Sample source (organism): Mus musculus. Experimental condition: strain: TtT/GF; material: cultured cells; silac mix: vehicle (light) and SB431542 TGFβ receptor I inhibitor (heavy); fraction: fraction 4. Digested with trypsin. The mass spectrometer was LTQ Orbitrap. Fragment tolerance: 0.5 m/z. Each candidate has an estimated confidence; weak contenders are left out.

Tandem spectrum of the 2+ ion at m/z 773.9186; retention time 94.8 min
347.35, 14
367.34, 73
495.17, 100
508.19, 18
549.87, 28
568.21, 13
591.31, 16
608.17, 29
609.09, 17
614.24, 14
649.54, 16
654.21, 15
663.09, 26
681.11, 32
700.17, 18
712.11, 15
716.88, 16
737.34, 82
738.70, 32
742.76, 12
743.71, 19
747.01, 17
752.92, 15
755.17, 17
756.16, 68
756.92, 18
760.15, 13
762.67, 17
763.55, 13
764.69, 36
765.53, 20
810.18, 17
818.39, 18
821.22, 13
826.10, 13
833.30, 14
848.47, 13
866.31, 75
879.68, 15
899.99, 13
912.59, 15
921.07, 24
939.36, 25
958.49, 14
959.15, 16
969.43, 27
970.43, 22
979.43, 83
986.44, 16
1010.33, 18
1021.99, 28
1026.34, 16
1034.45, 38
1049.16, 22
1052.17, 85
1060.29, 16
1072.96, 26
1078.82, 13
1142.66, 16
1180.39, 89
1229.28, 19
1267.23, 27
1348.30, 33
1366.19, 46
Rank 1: GFLSYLEEIQSVR[+6.0201] (very strong)
Precursor error: +6.0 ppm | Cleavages seen: 7 of 12 | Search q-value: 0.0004 | Observed mass: 1545.823 Da | Order not shown by the fragments: G1-S4, S11-R13
Marked peaks:
  367.34 y3
  495.17 y4
  608.17 y5
  737.34 y6
  866.31 y7
  979.43 y8
  1142.66 y9
  568.21 b5
  681.11 b6
  810.18 b7
  939.36 b8
  1052.17 b9
  1180.39 b10
  1034.45 b9-H2O
  764.69 parent-H2O 2+